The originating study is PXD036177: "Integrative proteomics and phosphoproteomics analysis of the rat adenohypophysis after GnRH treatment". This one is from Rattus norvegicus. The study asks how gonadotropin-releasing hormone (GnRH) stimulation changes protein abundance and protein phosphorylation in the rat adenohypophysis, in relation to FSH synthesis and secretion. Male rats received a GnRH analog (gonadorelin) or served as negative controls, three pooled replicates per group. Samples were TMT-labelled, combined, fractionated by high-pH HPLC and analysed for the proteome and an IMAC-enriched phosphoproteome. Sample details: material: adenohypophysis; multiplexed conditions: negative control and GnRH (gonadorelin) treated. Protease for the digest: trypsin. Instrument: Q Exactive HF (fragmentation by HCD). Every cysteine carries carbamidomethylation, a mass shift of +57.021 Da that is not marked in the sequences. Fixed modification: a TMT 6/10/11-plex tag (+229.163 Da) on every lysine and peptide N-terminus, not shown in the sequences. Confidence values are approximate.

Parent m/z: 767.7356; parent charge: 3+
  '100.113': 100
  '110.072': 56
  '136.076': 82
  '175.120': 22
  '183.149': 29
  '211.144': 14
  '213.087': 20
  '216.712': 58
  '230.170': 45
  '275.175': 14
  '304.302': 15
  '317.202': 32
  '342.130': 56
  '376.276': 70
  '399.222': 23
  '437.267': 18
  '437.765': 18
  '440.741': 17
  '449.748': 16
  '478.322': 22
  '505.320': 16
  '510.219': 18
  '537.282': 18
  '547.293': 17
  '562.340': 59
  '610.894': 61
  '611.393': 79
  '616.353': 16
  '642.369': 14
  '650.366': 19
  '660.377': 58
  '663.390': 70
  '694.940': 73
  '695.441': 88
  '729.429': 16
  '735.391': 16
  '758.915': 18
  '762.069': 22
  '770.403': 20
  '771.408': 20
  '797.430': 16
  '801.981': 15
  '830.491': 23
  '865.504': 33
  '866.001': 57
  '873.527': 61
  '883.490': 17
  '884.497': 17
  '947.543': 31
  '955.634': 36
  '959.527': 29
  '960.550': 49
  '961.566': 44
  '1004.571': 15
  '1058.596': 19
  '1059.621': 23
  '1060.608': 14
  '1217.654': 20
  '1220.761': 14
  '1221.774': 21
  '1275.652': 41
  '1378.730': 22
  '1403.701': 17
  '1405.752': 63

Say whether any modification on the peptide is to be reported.
Modifications to report: none.

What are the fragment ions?
b(4): 660.38
imm. H: 110.07
cleaved tag: 230.17
y(11): 1275.65
y(8): 959.53
b(5)²⁺: 399.22
y(7): 830.49
parent-NH3³⁺: 762.07
y(1): 175.12
y(9): 1058.60
y(12): 1403.70
b(6)-H2O²⁺: 440.74
b(3): 547.29
b(6)²⁺: 449.75
y(5): 616.35
b(5): 797.43
y(6): 729.43
b(4)-H2O: 642.37

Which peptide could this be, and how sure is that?
#1 ESTIHTQGCVETIAAWLR - 0.95
Further peaks fit a co-eluting peptide: ASKPLPPAPAPDEYLVSPITGEK [z=4] - y(1) 376.28, y(2) 505.32, y(3) 562.34, y(4) 663.39, y(6) 873.53, b(5) 955.63, y(7) 960.55, y(8) 1059.62